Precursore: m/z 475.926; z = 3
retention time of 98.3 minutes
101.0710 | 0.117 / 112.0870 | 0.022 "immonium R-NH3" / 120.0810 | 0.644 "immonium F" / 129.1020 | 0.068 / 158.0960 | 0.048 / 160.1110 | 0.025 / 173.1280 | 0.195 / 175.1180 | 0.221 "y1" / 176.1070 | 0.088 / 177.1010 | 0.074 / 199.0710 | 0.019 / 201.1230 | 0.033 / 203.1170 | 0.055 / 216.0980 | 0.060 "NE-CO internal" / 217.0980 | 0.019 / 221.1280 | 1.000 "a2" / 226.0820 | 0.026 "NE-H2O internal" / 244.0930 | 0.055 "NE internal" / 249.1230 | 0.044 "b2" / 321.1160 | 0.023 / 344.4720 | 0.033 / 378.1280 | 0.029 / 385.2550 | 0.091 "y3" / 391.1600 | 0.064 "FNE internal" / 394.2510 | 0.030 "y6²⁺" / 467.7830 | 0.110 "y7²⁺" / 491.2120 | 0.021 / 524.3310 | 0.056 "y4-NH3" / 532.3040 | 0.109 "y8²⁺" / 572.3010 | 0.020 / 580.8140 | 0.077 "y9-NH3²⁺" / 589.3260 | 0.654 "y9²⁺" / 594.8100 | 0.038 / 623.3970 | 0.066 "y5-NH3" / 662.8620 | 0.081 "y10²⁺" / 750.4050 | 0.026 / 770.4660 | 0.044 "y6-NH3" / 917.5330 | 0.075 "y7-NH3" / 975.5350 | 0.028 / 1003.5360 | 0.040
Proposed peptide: TFNEFFVRPLR
Estimated probability: 0.99
Other candidates: -
Elemental formula: C68H100N18O16
Theoretical neutral mass: 1424.7565 Da
Matched intensity: 78%
Bond coverage: 7 of 10
Measured neutral mass: 1424.756 Da
Stretches of unproven order: F6-R8, P9-L10

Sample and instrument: Conditions of this sample: material: cell-free expression reaction (PURE system); time: 16 h at 37 °C; extract: tryptic digest. Digest: trypsin. What were the spectra measured on? Q Exactive.